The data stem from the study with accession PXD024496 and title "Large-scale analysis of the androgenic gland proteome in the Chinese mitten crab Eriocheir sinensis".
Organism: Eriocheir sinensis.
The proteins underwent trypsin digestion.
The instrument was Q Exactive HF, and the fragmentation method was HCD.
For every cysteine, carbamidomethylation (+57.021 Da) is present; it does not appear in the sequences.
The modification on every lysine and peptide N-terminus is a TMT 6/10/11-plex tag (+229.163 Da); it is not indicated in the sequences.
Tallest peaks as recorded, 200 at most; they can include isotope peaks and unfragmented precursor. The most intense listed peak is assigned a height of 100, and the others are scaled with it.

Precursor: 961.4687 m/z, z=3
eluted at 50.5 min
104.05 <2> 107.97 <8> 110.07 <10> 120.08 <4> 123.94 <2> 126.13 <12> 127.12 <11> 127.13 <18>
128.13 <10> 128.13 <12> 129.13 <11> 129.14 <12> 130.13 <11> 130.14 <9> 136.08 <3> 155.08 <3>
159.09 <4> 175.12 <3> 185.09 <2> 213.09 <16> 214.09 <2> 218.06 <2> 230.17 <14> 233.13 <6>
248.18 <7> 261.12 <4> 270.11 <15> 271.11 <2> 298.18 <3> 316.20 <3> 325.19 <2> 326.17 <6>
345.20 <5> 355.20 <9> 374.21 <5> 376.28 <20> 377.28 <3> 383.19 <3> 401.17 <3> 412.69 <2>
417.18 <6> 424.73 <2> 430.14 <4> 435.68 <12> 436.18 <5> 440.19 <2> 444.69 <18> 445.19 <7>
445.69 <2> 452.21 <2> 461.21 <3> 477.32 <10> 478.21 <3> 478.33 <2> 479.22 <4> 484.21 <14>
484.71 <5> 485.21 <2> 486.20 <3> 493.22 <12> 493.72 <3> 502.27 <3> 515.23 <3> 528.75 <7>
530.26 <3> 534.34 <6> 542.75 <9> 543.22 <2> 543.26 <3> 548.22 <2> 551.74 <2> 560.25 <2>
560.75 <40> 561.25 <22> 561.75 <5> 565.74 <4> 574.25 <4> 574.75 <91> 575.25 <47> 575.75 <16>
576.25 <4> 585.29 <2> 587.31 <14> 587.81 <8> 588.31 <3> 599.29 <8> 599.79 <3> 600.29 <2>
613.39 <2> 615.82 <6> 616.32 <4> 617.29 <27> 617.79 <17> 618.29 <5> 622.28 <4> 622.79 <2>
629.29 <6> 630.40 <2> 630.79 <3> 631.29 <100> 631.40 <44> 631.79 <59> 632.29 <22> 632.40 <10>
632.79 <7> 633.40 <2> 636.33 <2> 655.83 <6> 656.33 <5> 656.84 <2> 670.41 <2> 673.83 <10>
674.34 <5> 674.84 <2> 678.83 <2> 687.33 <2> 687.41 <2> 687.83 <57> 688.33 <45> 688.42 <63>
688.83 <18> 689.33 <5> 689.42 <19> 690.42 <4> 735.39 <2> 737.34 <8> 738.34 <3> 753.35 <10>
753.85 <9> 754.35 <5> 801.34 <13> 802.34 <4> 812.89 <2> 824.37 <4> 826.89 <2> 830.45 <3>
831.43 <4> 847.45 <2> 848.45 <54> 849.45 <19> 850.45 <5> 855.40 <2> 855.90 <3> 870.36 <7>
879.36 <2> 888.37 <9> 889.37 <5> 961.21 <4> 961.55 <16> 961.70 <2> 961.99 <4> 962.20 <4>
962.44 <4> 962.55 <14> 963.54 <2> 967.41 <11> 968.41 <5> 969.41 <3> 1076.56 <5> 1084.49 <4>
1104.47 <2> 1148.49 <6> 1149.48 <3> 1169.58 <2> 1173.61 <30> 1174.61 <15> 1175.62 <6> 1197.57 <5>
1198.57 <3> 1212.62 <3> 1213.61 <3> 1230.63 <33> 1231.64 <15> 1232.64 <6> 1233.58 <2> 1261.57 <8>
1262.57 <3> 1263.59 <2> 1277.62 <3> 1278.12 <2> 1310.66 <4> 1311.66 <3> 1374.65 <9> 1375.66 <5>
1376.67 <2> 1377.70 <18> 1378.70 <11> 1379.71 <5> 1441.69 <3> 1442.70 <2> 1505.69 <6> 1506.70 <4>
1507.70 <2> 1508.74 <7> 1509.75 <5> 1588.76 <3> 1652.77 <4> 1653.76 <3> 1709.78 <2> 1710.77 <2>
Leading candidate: DM[+15.9949]HGDSPYLLMFGPDICGPGTK (firm)
PTMs: oxidation on M2
Monoisotopic mass: 2881.3855 Da
Precursor mass error: -0.4 ppm
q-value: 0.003
Protein match: Calreticulin (A0A193DUV8)
Neutral mass: 2881.384 Da
Fragment assignments:
m/z 376.28: y1+
m/z 477.32: y2+
m/z 534.34: y3+
m/z 631.40: y4+
m/z 316.20: y4++
m/z 688.42: y5+
m/z 848.45: y6+
m/z 424.73: y6++
m/z 1076.56: y8+
m/z 1173.61: y9+
m/z 587.31: y9++
m/z 1230.63: y10+
m/z 615.82: y10++
m/z 1377.70: y11+
m/z 1508.74: y12+
m/z 345.20: b1+
m/z 629.29: b3+
m/z 801.34: b5+
m/z 401.17: b5++
m/z 888.37: b6+
m/z 444.69: b6++
m/z 493.22: b7++
m/z 1148.49: b8+
m/z 574.75: b8++
m/z 1261.57: b9+
m/z 631.29: b9++
m/z 1374.65: b10+
m/z 687.83: b10++
m/z 1505.69: b11+
m/z 753.35: b11++
m/z 1652.77: b12+
m/z 826.89: b12++
m/z 1709.78: b13+
m/z 855.40: b13++
m/z 613.39: y4-H2O+
m/z 670.41: y5-H2O+
m/z 830.45: y6-H2O+
m/z 831.43: y6-NH3+
m/z 1212.62: y10-H2O+
m/z 1213.61: y10-NH3+
m/z 737.34: b5-CH4SO+
m/z 824.37: b6-CH4SO+
m/z 870.36: b6-H2O+
m/z 435.68: b6-H2O++
m/z 967.41: b7-H2O+
m/z 484.21: b7-H2O++
m/z 1084.49: b8-CH4SO+
m/z 565.74: b8-H2O++
m/z 1197.57: b9-CH4SO+
m/z 622.28: b9-H2O++
m/z 1310.66: b10-CH4SO+
m/z 678.83: b10-H2O++
m/z 1588.76: b12-CH4SO+
m/z 1233.58: a9+
m/z 1441.69: parent++
m/z 155.08: internal-GP
m/z 185.09: internal-SP
m/z 213.09: internal-PD
m/z 218.06: internal-CG
m/z 233.13: internal-PY-CO
m/z 261.12: internal-PY
m/z 270.11: internal-GPD
m/z 326.17: internal-PDI
m/z 374.21: internal-PYL
m/z 383.19: internal-GPDI
m/z 417.18: internal-FGPD
m/z 486.20: internal-PDIC
m/z 543.22: internal-PDICG
m/z 104.05: immonium M
m/z 110.07: immonium H
m/z 120.08: immonium F
m/z 136.08: immonium Y
m/z 230.17: whole tag
m/z 126.13: tag reporter
m/z 127.12: tag reporter
m/z 127.13: tag reporter
m/z 128.13: tag reporter
m/z 128.13: tag reporter
m/z 129.13: tag reporter
m/z 129.14: tag reporter
m/z 130.13: tag reporter
m/z 130.14: tag reporter
m/z 214.09: internal-PD iso1
m/z 271.11: internal-GPD iso1
m/z 377.28: y1+ iso1
m/z 436.18: b6-H2O++ iso1
m/z 445.19: b6++ iso1
m/z 445.69: b6++ iso2
m/z 478.33: y2+ iso1
m/z 484.71: b7-H2O++ iso1
m/z 485.21: b7-H2O++ iso2
m/z 493.72: b7++ iso1
m/z 575.25: b8++ iso1
m/z 575.75: b8++ iso2
m/z 576.25: b8++ iso3
m/z 587.81: y9++ iso1
m/z 588.31: y9++ iso2
m/z 616.32: y10++ iso1
m/z 622.79: b9-H2O++ iso1
m/z 631.79: b9++ iso1
m/z 632.29: b9++ iso2
m/z 632.40: y4+ iso1
m/z 632.79: b9++ iso3
m/z 633.40: y4+ iso2
m/z 688.33: b10++ iso1
m/z 688.83: b10++ iso2
m/z 689.33: b10++ iso3
m/z 689.42: y5+ iso1
m/z 690.42: y5+ iso2
m/z 738.34: b5-CH4SO+ iso1
m/z 753.85: b11++ iso1
m/z 754.35: b11++ iso2
m/z 802.34: b5+ iso1
m/z 849.45: y6+ iso1
m/z 850.45: y6+ iso2
m/z 855.90: b13++ iso1
m/z 889.37: b6+ iso1
m/z 968.41: b7-H2O+ iso1
m/z 969.41: b7-H2O+ iso2
m/z 1149.48: b8+ iso1
m/z 1174.61: y9+ iso1
m/z 1175.62: y9+ iso2
m/z 1198.57: b9-CH4SO+ iso1
m/z 1231.64: y10+ iso1
m/z 1232.64: y10+ iso2
m/z 1262.57: b9+ iso1
m/z 1311.66: b10-CH4SO+ iso1
m/z 1375.66: b10+ iso1
m/z 1376.67: b10+ iso2
m/z 1378.70: y11+ iso1
m/z 1379.71: y11+ iso2
m/z 1506.70: b11+ iso1
m/z 1507.70: b11+ iso2
m/z 1509.75: y12+ iso1
m/z 1653.76: b12+ iso1
m/z 1710.77: b13+ iso1